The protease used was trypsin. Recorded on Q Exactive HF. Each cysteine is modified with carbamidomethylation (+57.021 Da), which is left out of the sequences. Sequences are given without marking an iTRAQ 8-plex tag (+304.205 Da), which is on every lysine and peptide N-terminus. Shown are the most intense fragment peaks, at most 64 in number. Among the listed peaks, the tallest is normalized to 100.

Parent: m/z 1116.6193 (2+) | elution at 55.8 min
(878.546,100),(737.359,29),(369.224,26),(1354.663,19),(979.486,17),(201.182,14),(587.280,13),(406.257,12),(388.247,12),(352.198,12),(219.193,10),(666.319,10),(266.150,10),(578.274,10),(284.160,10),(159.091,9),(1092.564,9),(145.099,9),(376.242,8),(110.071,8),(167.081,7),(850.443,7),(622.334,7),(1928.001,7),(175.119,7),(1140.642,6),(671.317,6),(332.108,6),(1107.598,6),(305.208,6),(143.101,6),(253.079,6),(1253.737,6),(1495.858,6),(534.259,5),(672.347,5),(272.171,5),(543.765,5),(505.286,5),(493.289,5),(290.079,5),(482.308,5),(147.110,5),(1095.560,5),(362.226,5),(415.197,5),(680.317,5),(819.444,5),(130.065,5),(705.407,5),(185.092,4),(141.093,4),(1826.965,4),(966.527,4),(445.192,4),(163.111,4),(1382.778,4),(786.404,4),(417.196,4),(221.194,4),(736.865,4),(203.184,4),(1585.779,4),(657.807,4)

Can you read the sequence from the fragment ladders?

The precursor at m/z 1116.6193, charge 2+, has a neutral mass of 2231.224 Da.

y-ion series, C-terminus onward, starting at 19.018 (water plus a proton):
y1 175.119: +156.101 = R
y2 272.171: +97.052 = P
y3 369.224: +97.053 = P
y4 482.308: +113.084 = L/I
y ion 878.546: +396.238 = an unassigned stretch
y ion 1140.642: +262.096 = perhaps D + F, or M + M (order unknown)
y ion 1253.737: +113.095 = L/I
y ion 1382.778: +129.041 = E
y ion 1495.858: +113.080 = L/I
y ion 1826.965: +331.107 = an unassigned stretch
How far from the last y ion to MH+? 405.27 = T with the terminal +304.21

b series, N-terminal residue first, counted from a proton (1.007):
b1 406.257: +405.250 = T with the terminal +304.21
b2 493.289: +87.032 = S
b3 622.334: +129.045 = E
b4 737.359: +115.025 = D
b5 850.443: +113.084 = L/I
b6 979.486: +129.043 = E
b7 1092.564: +113.078 = L/I
b9 1354.663: +262.099 = perhaps D + F, or M + M (order unknown)

Combined: TSEDLEL<262.099><396.238>LPPR. These steps give only the mass of each gap. Leu and Ile weigh the same, so both are written L.

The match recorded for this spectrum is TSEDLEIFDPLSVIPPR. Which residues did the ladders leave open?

FD weighs 262.095, for the gap of 262.099.
PLSV weighs 396.237, for the gap of 396.238.
Calculated mass 2231.199 Da; observed 2231.224 Da.

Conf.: very likely
Fragment ions:
m/z 175.119: y1
m/z 272.171: y2
m/z 332.108: int. SED
m/z 352.198: y3-NH3
m/z 369.224: y3
m/z 406.257: b1
m/z 445.192: int. SEDL
m/z 482.308: y4
m/z 493.289: b2
m/z 622.334: b3
m/z 737.359: b4
m/z 850.443: b5
m/z 878.546: y8
m/z 979.486: b6
m/z 1092.564: b7
m/z 1107.598: parent-H2O++
m/z 1140.642: y10
m/z 1253.737: y11
m/z 1354.663: b9
m/z 1382.778: y12
m/z 1495.858: y13
m/z 1826.965: y16